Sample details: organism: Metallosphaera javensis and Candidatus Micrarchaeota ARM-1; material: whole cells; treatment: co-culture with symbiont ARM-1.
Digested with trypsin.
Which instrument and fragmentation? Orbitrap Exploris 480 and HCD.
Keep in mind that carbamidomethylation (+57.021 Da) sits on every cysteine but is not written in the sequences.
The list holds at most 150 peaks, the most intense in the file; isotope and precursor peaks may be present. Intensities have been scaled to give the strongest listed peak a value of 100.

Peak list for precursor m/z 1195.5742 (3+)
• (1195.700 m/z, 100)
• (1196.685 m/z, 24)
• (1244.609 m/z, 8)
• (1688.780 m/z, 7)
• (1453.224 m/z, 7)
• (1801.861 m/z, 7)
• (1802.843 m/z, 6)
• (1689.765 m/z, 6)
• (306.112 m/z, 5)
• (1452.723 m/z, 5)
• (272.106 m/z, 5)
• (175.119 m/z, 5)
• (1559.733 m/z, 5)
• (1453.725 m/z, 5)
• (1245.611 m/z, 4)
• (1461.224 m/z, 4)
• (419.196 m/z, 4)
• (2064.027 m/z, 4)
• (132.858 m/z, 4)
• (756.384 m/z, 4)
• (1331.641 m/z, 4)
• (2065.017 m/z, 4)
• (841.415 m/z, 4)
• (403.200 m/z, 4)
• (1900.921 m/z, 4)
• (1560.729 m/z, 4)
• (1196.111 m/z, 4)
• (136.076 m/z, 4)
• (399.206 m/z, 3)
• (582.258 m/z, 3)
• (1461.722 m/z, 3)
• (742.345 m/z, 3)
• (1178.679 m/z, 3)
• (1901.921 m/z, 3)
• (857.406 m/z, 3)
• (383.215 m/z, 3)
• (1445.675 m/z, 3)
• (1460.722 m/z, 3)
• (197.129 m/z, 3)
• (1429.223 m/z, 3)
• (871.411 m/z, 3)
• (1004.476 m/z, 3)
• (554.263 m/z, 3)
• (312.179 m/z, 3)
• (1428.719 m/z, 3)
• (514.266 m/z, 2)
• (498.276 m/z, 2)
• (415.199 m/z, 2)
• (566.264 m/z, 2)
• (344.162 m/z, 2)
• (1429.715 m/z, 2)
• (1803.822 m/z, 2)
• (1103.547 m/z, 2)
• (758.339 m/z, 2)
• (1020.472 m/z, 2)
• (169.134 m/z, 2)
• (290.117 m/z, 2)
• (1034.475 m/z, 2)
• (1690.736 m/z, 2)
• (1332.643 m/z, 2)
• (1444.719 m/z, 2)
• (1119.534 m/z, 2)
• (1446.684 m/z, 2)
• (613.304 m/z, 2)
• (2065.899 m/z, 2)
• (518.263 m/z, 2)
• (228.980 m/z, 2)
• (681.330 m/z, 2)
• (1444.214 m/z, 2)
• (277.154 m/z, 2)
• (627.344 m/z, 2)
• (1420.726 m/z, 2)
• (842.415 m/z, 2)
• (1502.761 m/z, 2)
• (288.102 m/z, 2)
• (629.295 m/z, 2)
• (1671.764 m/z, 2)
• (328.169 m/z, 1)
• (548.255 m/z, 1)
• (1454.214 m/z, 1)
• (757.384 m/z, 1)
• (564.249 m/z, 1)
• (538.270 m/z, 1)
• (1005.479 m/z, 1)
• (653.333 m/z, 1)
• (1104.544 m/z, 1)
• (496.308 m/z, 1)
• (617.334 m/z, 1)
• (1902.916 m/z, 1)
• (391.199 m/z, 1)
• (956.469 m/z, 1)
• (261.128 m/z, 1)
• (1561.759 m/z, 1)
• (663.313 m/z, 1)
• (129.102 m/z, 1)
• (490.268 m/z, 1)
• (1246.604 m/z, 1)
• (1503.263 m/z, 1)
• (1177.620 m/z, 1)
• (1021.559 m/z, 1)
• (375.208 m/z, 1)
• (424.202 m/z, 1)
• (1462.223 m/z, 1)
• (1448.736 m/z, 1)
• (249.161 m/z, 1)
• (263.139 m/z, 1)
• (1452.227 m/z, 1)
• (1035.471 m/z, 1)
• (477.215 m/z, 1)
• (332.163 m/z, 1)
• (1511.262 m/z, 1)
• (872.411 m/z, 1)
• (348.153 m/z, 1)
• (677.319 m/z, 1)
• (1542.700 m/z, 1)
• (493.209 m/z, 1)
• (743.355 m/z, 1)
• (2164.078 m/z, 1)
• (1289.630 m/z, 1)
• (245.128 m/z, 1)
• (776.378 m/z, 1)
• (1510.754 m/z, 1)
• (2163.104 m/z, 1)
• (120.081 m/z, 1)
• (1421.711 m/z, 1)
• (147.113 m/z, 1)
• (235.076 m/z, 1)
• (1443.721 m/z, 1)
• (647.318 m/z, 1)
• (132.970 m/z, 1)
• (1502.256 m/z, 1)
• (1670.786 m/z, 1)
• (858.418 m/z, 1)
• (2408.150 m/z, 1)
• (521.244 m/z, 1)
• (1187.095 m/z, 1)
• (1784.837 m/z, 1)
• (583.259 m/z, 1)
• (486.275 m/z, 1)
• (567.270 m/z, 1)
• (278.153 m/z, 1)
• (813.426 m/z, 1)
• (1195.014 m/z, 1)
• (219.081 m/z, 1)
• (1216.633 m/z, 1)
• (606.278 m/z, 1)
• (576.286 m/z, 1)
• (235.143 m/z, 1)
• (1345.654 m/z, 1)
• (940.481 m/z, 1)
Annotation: 175.119 = y(1) +R, 312.179 = y(2) +H, 383.215 = y(3) +A, 496.308 = y(4) +L, 627.344 = y(5) +M, 756.384 = y(6) +E, 871.411 = y(7) +D, 1034.475 = y(8) +Y, 1244.609 = y(10) +PL, 1331.641 = y(11) +S, 1445.675 = y(12) +N, 1559.733 = y(13) +N, 1688.780 = y(14) +E, 1801.861 = y(15) +I, 1900.921 = y(16) +V, 1452.723 = y(25)^2, 1502.256 = y(26)^2 +V, 306.112 = b(3) +ASM(ox), 419.196 = b(4) +L, 582.258 = b(5) +Y, 681.330 = b(6) +V, 1542.700 = y(13)-NH3, 1670.786 = y(14)-H2O, 1671.764 = y(14)-NH3, 1784.837 = y(15)-NH3, 1345.654 = y(23)-H2O^2, 288.102 = b(3)-H2O, 518.263 = b(5)-CH4SO, 564.249 = b(5)-H2O, 617.334 = b(6)-CH4SO, 663.313 = b(6)-H2O, 391.199 = a(4), 554.263 = a(5), 653.333 = a(6), 169.134 = internal VP-CO, 197.129 = internal VP, 235.076 = internal SM(ox), 235.143 = internal YV-CO, 249.161 = internal LY-CO, 261.128 = internal M(ox)L, 263.139 = internal YV, 277.154 = internal LY, 328.169 = internal PVM, 399.206 = internal PVMA, 498.276 = internal PVMAV, 613.304 = internal PVMAVD, 136.076 = immonium Y, 583.259 = b(5) M+1, 757.384 = y(6) M+1, 872.411 = y(7) M+1, 1035.471 = y(8) M+1, 1245.611 = y(10) M+1, 1246.604 = y(10) M+2, 1332.643 = y(11) M+1, 1446.684 = y(12) M+1, 1453.224 = y(25)^2 M+1, 1453.725 = y(25)^2 M+2, 1454.214 = y(25)^2 M+3, 1502.761 = y(26)^2 M+1, 1503.263 = y(26)^2 M+2, 1560.729 = y(13) M+1, 1901.921 = y(16) M+1, 1902.916 = y(16) M+2
Rank 1: ASM(ox)LYVPVMAVDEVYVIENNSPLYDEMLAHR 0.99
Modified residues: oxidation on M3 | Formula: C159H246N38O50S3 | Calculated monoisotopic mass: 3583.7037 Da | Explained intensity: 36% | Bond coverage: 19 of 30 | Measured neutral mass: 3583.701 Da | Order taken from the database: A1-M3, P7-Y15, P22-L23